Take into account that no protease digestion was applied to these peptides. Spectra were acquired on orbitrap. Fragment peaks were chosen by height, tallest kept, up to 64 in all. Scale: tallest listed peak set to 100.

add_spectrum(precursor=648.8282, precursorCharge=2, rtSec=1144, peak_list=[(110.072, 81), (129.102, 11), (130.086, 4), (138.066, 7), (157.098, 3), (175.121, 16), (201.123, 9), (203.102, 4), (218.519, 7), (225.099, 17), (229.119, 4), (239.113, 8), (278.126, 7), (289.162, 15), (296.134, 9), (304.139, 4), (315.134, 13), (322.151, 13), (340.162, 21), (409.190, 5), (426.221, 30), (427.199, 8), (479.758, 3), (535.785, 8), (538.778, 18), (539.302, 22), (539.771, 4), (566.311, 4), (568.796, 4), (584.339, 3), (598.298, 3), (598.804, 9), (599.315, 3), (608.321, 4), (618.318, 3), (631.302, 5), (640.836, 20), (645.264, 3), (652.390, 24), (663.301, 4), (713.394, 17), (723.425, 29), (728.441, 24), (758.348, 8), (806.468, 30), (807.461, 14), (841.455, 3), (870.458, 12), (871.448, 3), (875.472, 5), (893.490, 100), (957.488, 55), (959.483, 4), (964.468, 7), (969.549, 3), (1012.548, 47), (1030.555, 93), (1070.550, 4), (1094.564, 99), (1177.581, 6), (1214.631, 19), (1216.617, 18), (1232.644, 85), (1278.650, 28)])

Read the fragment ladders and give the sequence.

The neutral mass is 1295.642 Da for the 2+ precursor at m/z 648.8282.

y ladder as read from the C-terminus, with water plus a proton (19.018) as the base:
y1 175.121: +156.103 = R
y2 289.162: +114.041 = N
y3 426.221: +137.059 = H
y4 539.302: +113.081 = L/I
y5 652.390: +113.088 = L/I
y6 723.425: +71.035 = A
y7 870.458: +147.033 = M(+15.99)
y8 957.488: +87.030 = S
y9 1094.564: +137.076 = H
Last y ion to MH+: 202.09 = a mass that would fit A + M, or C + V, or T + T

The b series goes from the N-terminus, and its starting value is a proton (1.007):
b2 203.102: +202.095 = a mass that would fit A + M, or C + V, or T + T
b3 340.162: +137.060 = H
b4 427.199: +87.037 = S
b6 645.264: +218.065 = a mass that would fit A + M(+15.99), or M + S
b7 758.348: +113.084 = L/I
b8 871.448: +113.100 = L/I
Spacing between the final b ion and MH+ minus water: 407.19 = a gap (residues unknown)

Putting the steps together: <gap 202.095>HSM[Oxidation]ALLHNR. This is not a full sequence. I and L are not distinguished.

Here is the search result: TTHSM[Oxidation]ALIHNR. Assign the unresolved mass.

202.095 Da is TT, whose residues add up to 202.095.
Calculated mass 1295.640 Da; observed 1295.642 Da.

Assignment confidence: very high, 99%
Annotated peaks: {"imm. H": 110.072, "y(1)": 175.121, "b(2)": 203.102, "internal HS": 225.099, "internal TH": 239.113, "y(2)": 289.162, "b(3)-H2O": 322.151, "b(3)": 340.162, "b(4)-H2O": 409.190, "y(3)": 426.221, "b(4)": 427.199, "y(9)-H2O(2+)": 538.778, "y(4)": 539.302, "y(10)(2+)": 598.298, "b(6)": 645.264, "y(5)": 652.390, "y(6)": 723.425, "b(7)": 758.348, "y(7)-CH4SO": 806.468, "y(7)": 870.458, "b(8)": 871.448, "y(8)-CH4SO": 893.490, "y(8)": 957.488, "y(9)-CH4SO": 1030.555, "y(9)": 1094.564, "y(10)-H2O": 1177.581}